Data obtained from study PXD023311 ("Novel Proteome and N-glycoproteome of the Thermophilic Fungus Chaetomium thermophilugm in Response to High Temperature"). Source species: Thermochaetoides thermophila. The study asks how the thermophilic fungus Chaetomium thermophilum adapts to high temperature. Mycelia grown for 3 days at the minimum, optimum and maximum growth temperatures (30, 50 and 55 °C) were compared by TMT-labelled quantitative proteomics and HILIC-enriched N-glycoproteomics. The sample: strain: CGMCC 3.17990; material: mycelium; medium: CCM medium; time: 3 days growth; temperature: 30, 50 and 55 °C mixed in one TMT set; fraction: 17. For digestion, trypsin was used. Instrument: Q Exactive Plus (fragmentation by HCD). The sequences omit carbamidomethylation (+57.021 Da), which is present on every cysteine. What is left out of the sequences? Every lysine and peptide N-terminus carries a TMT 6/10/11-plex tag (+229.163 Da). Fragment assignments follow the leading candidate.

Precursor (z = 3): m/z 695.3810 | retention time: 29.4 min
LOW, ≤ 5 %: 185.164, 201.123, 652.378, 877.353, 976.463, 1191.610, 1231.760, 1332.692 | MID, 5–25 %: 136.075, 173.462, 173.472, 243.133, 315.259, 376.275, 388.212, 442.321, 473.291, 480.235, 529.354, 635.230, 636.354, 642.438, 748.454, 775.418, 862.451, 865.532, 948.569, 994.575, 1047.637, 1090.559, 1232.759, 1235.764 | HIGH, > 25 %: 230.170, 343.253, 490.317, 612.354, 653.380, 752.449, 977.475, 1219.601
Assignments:
* 977.475 = b7
* 653.380 = y3
* 1219.601 = b9
* 490.317 = y2
* 752.449 = y4
* 612.354 = b4
* 343.253 = b1
* 230.170 = cleaved tag
* 376.275 = y1
* 136.075 = imm. Y
* 865.532 = y5
* 1090.559 = b8
* 775.418 = b5
* 994.575 = y6
* 862.451 = b6
* 635.230 = int PGDYSD
* 243.133 = int IE
* 636.354 = y3-NH3
* 473.291 = y2-NH3
* 315.259 = a1
* 1191.610 = a9
* 1332.692 = b10
Best hit: LPGDYSDIEIVYNK (confidence 99%)
Precursor error: -1.5 ppm | Explained intensity: 81% | Backbone bonds with an ion: 11 of 13 | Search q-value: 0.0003 | Source protein: ATP synthase subunit gamma (CTHT_0057740, G0SCM3) | Species: Chaetomium thermophilum | Measured neutral mass: 2083.121 Da